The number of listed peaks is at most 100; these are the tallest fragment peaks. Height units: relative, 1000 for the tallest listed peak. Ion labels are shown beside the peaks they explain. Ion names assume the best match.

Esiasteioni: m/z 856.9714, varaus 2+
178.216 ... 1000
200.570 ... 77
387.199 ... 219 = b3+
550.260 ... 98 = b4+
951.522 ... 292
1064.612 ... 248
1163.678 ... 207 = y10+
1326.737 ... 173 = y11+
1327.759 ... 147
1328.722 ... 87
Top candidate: [Gln->pyro-Glu]-QFKYGNQLVRLAHR
Posterior probability: 0.60

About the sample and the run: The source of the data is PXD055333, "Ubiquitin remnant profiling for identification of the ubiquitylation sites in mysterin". Sample: Homo sapiens. Sample details: strain: HEK293T; material: cells; genotype: mysterin RING finger mutant (H4014N) overexpression; extract: K-ε-GG ubiquitin remnant peptide enrichment. The proteins had been digested by trypsin. Fragmentation was carried out by HCD, with Orbitrap Fusion Lumos as the instrument.